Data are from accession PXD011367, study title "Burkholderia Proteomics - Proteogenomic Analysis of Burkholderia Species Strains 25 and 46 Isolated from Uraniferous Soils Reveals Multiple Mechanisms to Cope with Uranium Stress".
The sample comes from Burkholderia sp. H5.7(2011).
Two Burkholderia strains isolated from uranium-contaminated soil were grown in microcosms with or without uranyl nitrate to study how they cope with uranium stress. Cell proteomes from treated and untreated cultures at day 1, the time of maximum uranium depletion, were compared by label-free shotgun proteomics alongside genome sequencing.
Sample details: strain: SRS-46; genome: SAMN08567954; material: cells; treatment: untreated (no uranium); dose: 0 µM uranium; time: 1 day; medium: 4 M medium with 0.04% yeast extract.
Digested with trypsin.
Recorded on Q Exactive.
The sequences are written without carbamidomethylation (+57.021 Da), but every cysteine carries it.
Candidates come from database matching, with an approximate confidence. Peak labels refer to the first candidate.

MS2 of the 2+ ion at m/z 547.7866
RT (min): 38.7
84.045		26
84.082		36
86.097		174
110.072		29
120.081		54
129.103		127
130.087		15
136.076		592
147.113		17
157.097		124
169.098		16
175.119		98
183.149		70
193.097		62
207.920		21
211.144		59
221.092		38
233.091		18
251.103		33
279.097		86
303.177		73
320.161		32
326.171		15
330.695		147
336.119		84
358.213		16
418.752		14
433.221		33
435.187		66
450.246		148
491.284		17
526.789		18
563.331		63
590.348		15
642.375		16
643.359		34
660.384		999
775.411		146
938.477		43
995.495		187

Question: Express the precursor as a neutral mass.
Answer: From (m/z − 1.00728) × 2 we get 1093.559 Da.

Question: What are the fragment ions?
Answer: y1 +R (175.119); y3 +GA (303.177); y4 +F (450.246); y5 +L (563.331); y6 +P (660.384); y6^2 (330.695); y7 +D (775.411); y8 +Y (938.477); y9 +G (995.495); b2 +VG (157.097); b3 +Y (320.161); b4 +D (435.187); y4-NH3 (433.221); y6-NH3 (643.359); a2 (129.103); internal-PL-CO (183.149); internal-GY-CO (193.097); internal-PL (211.144); internal-GY (221.092); internal-YD-CO (251.103); internal-YD (279.097); internal-DPL (326.171); internal-GYD (336.119); internal-PLF (358.213); L/I immonium (86.097); F immonium (120.081); Y immonium (136.076)

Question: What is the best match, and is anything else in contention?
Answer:
1. VGYDPLFGAR - 0.99

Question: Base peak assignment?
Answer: Ion: y6. m/z: 660.384. Corresponds to the last 6 residues (PLFGAR), charge 1+.

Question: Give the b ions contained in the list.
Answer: b2, b3 and b4.